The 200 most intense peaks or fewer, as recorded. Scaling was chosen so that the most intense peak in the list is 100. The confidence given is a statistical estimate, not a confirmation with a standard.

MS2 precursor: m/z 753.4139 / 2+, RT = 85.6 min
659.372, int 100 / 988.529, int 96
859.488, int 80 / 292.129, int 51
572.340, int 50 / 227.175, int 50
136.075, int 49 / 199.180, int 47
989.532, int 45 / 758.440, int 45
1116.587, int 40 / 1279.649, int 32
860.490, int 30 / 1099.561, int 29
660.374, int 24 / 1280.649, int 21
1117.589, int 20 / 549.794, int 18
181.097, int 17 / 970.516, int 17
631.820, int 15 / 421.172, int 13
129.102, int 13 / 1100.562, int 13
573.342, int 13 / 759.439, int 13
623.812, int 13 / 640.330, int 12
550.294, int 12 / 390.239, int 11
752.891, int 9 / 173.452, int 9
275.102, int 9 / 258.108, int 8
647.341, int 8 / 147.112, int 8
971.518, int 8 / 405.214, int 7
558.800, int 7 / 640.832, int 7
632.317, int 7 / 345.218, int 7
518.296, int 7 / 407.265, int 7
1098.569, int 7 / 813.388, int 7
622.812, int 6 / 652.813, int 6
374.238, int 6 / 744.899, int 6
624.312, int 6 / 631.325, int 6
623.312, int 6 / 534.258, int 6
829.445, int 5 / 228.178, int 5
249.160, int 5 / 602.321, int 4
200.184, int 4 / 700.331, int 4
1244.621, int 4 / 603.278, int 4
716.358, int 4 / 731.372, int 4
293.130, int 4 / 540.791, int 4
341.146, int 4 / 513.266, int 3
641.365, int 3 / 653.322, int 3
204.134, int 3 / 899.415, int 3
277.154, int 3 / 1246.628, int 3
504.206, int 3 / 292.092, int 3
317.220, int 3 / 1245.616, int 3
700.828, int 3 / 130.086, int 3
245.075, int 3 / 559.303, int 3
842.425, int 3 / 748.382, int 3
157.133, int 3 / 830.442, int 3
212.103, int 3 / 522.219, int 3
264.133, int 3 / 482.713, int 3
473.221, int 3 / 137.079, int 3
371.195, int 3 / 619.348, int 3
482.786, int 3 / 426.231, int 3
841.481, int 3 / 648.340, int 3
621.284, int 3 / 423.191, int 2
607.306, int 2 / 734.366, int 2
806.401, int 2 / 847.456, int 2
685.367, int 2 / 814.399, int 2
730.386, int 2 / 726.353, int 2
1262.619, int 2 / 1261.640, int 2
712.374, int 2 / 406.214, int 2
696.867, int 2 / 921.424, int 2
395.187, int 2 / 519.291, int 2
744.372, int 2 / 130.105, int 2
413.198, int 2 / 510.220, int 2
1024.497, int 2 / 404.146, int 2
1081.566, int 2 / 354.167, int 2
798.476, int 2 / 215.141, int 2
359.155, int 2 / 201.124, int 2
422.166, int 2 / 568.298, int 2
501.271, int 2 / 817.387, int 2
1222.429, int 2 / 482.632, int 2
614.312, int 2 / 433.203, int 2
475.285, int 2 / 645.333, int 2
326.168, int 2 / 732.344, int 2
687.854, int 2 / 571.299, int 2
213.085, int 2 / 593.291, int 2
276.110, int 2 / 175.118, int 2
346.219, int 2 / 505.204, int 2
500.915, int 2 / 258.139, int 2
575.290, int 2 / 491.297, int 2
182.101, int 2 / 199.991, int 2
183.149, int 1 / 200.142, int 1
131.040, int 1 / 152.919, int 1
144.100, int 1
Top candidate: LLYQETVSPTGGIK
Probability: 99%
Mods: none | Formula: C68H112N16O22 | Calculated mass: 1504.8137 Da | Cleavages seen: 13 of 13 | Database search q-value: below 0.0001 | Protein: NADH-quinone oxidoreductase subunit NuoF (nuoF, A0ABV1D069) | Measured neutral mass: 1504.813 Da | Residues the ladder does not order: none
Assignments: 659.372 = y7 | 988.529 = y10 | 859.488 = y9 | 292.129 = internal YQ | 572.340 = y6 | 227.175 = b2 | 136.075 = Y immonium | 199.180 = a2 | 989.532 = y10 isotope | 758.440 = y8 | 1116.587 = y11 | 1279.649 = y12 | 860.490 = y9 isotope | 1099.561 = y11-NH3 | 660.374 = y7 isotope | 1280.649 = y12 isotope | 1117.589 = y11 isotope | 549.794 = y11-H2O^2+ | 970.516 = y10-H2O | 631.820 = y12-NH3^2+ | 421.172 = internal YQE | 129.102 = y1-H2O | 1100.562 = y11-NH3 isotope | 573.342 = y6 isotope | 759.439 = y8 isotope | 640.330 = y12^2+ | 550.294 = y11-H2O^2+ isotope | 390.239 = b3 | 258.108 = internal QE | 647.341 = b5 | 147.112 = y1 | 971.518 = y10-H2O isotope | 405.214 = internal LYQ | 558.800 = y11^2+ | 640.832 = y12^2+ isotope | 632.317 = y12-NH3^2+ isotope | 518.296 = b4 | 1098.569 = y11-H2O | 374.238 = y4 | 744.899 = prec-NH3^2+ | 631.325 = y12-H2O^2+ | 534.258 = internal LYQE | 829.445 = b7-H2O | 228.178 = b2 isotope | 249.160 = internal LY-CO | 200.184 = a2 isotope | 293.130 = internal YQ isotope | 341.146 = internal QET-H2O | 641.365 = y7-H2O | 277.154 = internal LY | 1246.628 = b12 | 317.220 = y3 | 130.086 = y1-NH3 | 559.303 = y11^2+ isotope | 748.382 = b6 | 830.442 = b7-H2O isotope | 522.219 = internal YQET | 264.133 = internal YQ-CO | 137.079 = Y immonium isotope | 619.348 = a5 | 426.231 = internal PTGGI | 841.481 = y9-H2O | 648.340 = b5 isotope | 847.456 = b7 | 1262.619 = y12-NH3 | 1261.640 = y12-H2O | 406.214 = internal LYQ isotope | 696.867 = y13^2+ | 130.105 = y1-H2O isotope | 359.155 = internal QET | 201.124 = internal TV | 501.271 = b4-NH3 | 475.285 = y5

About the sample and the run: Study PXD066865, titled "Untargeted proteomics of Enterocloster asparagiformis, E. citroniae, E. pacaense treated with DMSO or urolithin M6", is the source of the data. Cleaved with trypsin. MS/MS acquired on Orbitrap Fusion.